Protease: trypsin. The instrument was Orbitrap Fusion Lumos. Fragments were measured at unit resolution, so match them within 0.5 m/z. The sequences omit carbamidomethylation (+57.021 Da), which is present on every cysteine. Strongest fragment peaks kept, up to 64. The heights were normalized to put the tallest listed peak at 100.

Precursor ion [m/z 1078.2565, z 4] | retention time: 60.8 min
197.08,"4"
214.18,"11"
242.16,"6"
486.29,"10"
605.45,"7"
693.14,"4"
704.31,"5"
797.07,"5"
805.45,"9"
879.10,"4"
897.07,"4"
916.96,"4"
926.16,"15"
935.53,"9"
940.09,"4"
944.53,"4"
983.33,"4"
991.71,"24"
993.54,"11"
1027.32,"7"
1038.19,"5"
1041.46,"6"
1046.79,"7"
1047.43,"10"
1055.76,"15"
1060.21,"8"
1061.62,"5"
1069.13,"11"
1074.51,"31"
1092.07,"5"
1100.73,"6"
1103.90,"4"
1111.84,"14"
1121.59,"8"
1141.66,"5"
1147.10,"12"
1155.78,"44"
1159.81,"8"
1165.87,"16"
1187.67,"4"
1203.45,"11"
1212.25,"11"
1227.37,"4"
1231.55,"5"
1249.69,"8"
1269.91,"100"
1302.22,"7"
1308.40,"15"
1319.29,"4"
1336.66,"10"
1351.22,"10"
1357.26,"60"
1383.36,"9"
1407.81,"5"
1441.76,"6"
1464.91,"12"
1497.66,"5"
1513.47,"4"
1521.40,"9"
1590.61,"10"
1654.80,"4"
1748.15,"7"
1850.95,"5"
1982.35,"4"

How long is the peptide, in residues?
39 residues long.

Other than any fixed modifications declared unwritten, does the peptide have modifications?
Nope.

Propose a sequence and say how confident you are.
1. QIFDPTLGMEHCDTQNISLQMGSNKGASQQGMTVYGLPR [99%]

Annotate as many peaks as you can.
1269.91 -> y35+++, 1357.26 -> y37+++, 1155.78 -> y22++, 991.71 -> y19++, 1165.87 -> y32+++, 926.16 -> y18++, 1055.76 -> y20++, 1308.40 -> y36+++, 1111.84 -> y21++, 1464.91 -> y14+, 993.54 -> y9+, 1212.25 -> y23++, 214.18 -> a2+, 1336.66 -> y12+, 486.29 -> b4-H2O+, 805.45 -> y7+, 1521.40 -> y28++, 935.53 -> b16-H2O++, 1121.59 -> y10+, 1249.69 -> y11+, 1060.21 -> y29+++, 605.45 -> y5+, 242.16 -> b2+, 1407.81 -> y13+, 797.07 -> y15++, 1092.07 -> b19-H2O++, 1850.95 -> y18+, 944.53 -> b16++

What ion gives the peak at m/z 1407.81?
Peak m/z 1407.81 -> y13+: the last 13 residues (ASQQGMTVYGLPR), charge 1+.